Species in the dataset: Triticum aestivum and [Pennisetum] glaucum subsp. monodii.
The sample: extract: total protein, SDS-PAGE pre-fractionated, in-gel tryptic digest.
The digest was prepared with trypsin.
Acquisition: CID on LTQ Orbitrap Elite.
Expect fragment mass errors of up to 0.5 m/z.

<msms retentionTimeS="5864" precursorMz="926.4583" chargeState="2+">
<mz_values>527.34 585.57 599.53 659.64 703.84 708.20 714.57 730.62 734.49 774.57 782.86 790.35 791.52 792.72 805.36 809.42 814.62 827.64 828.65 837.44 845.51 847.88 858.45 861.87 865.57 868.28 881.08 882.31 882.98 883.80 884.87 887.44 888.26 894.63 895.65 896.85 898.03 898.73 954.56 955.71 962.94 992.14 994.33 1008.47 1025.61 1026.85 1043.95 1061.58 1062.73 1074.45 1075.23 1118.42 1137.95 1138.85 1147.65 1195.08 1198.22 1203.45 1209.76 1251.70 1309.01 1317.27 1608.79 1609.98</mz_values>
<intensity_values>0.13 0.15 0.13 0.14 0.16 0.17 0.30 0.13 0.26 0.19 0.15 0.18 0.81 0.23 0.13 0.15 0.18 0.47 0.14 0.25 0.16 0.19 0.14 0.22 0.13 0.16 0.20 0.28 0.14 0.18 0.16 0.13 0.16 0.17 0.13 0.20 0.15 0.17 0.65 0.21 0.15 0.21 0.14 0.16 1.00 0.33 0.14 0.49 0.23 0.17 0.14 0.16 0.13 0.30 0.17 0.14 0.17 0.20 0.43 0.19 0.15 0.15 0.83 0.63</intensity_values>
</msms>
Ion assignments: 734.49 = y6, 791.52 = y7 +G, 954.56 = y8 +Y, 1025.61 = y9 +A, 1209.76 = y11 +AI, 714.57 = b7, 827.64 = b8 +I, 1061.58 = b10 +AY, 1608.79 = b15, 809.42 = b8-H2O, 792.72 = y7 iso1, 828.65 = b8 iso1, 955.71 = y8 iso1, 1062.73 = b10 iso1, 1609.98 = b15 iso1
Leading candidate: DLAEDVAIAYGYNNVPK
Chance of being right: 0.99
Modified residues: none | Theoretical neutral mass: 1850.9050 Da | Observed mass: 1850.902 Da | Order taken from the database: D1-V6, Y12-V15, P16-K17